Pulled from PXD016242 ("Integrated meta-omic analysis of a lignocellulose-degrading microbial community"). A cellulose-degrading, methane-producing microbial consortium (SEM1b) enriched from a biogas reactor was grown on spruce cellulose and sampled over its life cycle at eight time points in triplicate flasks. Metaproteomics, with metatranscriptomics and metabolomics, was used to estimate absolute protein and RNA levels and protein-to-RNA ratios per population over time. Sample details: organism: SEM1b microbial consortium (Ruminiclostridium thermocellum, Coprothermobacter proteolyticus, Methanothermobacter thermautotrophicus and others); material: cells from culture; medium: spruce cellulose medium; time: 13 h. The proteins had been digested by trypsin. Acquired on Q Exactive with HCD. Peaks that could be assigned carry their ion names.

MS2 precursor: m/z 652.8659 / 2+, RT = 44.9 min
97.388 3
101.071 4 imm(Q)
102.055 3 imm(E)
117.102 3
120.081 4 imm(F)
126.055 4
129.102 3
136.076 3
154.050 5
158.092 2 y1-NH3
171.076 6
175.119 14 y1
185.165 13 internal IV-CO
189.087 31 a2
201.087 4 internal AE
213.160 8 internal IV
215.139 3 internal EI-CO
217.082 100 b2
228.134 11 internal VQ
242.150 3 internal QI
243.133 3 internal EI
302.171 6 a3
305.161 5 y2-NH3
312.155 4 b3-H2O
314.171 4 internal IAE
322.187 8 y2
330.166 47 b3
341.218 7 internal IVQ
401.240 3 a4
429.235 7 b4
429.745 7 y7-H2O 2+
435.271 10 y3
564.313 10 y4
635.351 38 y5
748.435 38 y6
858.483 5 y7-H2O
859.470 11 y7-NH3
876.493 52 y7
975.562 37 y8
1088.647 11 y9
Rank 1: SEIVQIAEIFR
Certainty: 99%
PTMs: none
Theoretical neutral mass: 1303.7136 Da
Precursor mass error: +2.8 ppm
Explained intensity: 95%
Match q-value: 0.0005
Organism: Acetivibrio thermocellus
Stretches of unproven order: S1-E2